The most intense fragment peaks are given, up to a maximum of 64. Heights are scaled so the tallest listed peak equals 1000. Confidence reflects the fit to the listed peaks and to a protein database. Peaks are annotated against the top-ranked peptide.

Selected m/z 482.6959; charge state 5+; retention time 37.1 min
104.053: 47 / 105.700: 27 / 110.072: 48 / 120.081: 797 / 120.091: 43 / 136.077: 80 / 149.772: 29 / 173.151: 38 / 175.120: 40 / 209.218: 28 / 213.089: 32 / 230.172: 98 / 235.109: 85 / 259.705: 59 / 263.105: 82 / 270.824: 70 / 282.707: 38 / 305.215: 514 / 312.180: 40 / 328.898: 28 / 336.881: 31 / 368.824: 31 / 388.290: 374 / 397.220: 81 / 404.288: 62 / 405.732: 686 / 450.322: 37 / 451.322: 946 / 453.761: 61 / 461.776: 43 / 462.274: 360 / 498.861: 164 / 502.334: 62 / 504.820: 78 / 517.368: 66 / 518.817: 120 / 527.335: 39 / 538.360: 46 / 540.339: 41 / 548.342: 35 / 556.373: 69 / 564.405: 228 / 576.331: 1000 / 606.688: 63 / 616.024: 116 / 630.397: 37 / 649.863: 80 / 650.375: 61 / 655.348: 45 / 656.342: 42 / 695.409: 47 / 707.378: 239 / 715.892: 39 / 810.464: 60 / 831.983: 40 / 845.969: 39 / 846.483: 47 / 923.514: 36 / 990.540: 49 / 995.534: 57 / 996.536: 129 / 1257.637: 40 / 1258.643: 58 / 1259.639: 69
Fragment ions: y1 = 451.322, y2 = 564.405, y2^2+ = 282.707, y3^2+ = 498.861, y4^2+ = 556.373, b4 = 810.464, b4^2+ = 405.732, b4^3+ = 270.824, b5^2+ = 462.274, b6^2+ = 518.817, b7^2+ = 576.331, b8^2+ = 649.863, b9^2+ = 707.378, b10^3+ = 616.024, b4-17^2+ = 397.220, b5-17^2+ = 453.761, PD internal = 213.089, DF-28 internal = 235.109, DF internal = 263.105, DK(+304.21) internal = 548.342, FDK(+304.21) internal = 695.409, imm H = 110.072, imm F = 120.081, cleaved tag = 305.215
Plausible peptides:
1. (+304.21)-HRPDLIDFDK(+304.21)LK(+304.21), probability 0.99
Formula: C92[13C]21H184N22[15N]6O28; Calculated mass: 2408.4362 Da; Error: +2.9 ppm; Intensity explained: 72%; Bonds covered: 8 of 11; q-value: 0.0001; Stretches of unproven order: H1-D4

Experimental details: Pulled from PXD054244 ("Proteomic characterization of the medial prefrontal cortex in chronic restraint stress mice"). Material from Mus musculus was analysed. Conditions of this sample: material: medial prefrontal cortex. The digestion used trypsin. Acquired on Orbitrap Fusion Lumos.